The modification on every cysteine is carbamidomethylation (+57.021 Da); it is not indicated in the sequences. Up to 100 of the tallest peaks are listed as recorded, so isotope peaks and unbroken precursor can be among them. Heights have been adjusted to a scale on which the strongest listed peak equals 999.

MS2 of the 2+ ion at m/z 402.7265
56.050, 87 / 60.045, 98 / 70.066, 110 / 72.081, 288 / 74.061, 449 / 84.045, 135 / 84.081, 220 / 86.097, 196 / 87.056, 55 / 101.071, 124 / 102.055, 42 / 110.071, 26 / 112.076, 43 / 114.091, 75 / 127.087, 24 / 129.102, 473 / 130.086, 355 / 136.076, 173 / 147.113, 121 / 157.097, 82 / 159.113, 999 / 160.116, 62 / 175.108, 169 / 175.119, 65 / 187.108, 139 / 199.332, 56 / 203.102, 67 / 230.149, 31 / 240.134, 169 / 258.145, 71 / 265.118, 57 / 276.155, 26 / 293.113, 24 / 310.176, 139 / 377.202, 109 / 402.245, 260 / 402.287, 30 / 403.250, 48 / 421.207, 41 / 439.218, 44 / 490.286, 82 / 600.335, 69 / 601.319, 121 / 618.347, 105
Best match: SVQLTEK - 99%
PTMs: none | Formula: C34H61N9O13 | Share of listed intensity explained: 70% | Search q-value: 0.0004
Interpreted peaks:
m/z 60.045: a1
m/z 72.081: immonium V
m/z 74.061: immonium T
m/z 84.045: immonium E-H2O
m/z 84.081: immonium K-NH3
m/z 86.097: immonium L/I
m/z 101.071: immonium Q
m/z 102.055: immonium E
m/z 129.102: y1-H2O
m/z 130.086: y1-NH3
m/z 147.113: y1
m/z 159.113: a2
m/z 160.116: a2 13C
m/z 187.108: b2
m/z 258.145: y2-H2O
m/z 276.155: y2
m/z 377.202: y3
m/z 490.286: y4
m/z 600.335: y5-H2O
m/z 601.319: y5-NH3
m/z 618.347: y5

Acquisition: Species sampled: Homo sapiens. Recorded for this sample: material: neutrophil extracellular trap proteins (nuclease-released); treatment: PMA (phorbol 12-myristate 13-acetate); dose: 50 nM; time: 4 h stimulation; medium: RPMI 1640 with 2% human AB serum. The peptides come from proteins digested with trypsin. Instrument | Q Exactive.